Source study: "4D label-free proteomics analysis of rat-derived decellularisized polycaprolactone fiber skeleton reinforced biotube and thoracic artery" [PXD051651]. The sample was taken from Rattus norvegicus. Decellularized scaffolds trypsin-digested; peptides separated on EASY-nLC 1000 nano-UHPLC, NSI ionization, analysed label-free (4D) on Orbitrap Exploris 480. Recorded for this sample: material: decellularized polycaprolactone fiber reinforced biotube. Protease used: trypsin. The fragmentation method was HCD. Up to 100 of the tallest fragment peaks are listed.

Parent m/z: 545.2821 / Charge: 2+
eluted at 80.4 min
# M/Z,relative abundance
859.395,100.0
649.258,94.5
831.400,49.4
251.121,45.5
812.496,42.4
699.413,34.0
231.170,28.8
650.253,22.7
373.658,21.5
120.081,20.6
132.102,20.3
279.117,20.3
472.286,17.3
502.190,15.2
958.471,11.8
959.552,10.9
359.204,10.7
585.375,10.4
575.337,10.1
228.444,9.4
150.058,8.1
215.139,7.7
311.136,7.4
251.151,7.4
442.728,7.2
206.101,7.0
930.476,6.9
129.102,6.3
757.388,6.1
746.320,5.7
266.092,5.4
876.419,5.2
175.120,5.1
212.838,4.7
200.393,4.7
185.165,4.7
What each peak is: y_1+ +L (132.102), y_2+ +V (231.170), b_4+ (502.190), b_5+ +F (649.258), b_6++ +P (373.658), b_7+ +I (859.395), b_8+ +V (958.471), a_7+ (831.400), immonium F (120.081)
Best match: DRDDFPIVL
Estimated probability: 99%
Calculated mass: 1088.5502 Da; Intensity explained: 52%; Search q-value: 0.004; Source protein: Ras-related protein R-Ras (Rras, D3Z8L7); Species: Rattus norvegicus; Measured neutral mass: 1088.550 Da